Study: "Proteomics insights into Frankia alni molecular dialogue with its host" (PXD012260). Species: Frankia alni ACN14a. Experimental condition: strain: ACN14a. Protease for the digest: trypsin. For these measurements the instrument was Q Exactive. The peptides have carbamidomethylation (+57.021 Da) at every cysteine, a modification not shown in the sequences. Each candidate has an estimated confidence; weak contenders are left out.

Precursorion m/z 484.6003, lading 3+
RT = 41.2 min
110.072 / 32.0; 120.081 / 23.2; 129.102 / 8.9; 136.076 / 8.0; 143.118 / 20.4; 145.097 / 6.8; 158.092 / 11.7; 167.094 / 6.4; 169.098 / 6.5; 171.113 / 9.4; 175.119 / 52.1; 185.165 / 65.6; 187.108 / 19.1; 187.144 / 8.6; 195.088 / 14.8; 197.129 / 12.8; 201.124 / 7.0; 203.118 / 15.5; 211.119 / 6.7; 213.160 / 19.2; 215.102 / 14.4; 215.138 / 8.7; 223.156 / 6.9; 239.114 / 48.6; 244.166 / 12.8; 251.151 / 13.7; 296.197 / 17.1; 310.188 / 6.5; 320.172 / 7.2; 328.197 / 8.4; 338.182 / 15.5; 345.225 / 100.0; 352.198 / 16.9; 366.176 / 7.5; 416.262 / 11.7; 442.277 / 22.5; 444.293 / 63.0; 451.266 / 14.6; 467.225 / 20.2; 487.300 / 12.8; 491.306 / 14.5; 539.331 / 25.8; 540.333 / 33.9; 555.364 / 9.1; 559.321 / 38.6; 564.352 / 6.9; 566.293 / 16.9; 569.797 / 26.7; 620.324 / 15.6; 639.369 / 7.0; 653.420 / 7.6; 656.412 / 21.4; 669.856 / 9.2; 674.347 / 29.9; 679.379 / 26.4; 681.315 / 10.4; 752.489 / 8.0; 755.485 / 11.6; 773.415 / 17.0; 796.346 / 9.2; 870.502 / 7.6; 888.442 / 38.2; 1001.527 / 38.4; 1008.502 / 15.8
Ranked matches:
* IVTHLDVDDVGIR	high
Calculated mass: 1450.7780 Da
Explained intensity: 67%
Backbone bonds with an ion: 11 of 12
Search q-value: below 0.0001
Source protein: L-allo-threonine aldolase, PLP-dependent (itaE, Q0RTN8)
Taxon: Frankia alni
Observed mass: 1450.779 Da
Stretches of unproven order: G11-I12
What each peak is: 110.072 is imm(H), 143.118 is int. GI-CO, 158.092 is y1-NH3, 171.113 is int. GI, 175.119 is y1, 185.165 is a2, 201.124 is int. VT, 211.119 is int. TH-CO, 213.160 is b2, 223.156 is int. HL-CO, 239.114 is int. TH, 251.151 is int. HL, 296.197 is b3-H2O, 320.172 is int. VTH-H2O, 328.197 is y3-NH3, 338.182 is int. VTH, 345.225 is y3, 352.198 is int. THL, 366.176 is int. HLD, 444.293 is y4, 451.266 is b4, 467.225 is int. THLD, 559.321 is y5, 564.352 is b5, 569.797 is y10++, 620.324 is y11++, 669.856 is y12++, 674.347 is y6, 679.379 is b6, 773.415 is y7, 888.442 is y8, 1001.527 is y9, 1008.502 is b9
Likely interfering peptide: VDVTLPVAR, charge 2, m/z 485.29; its peaks: 215.102 is b2, 442.277 is y4, 555.364 is y5, 656.412 is y6, 870.502 is y8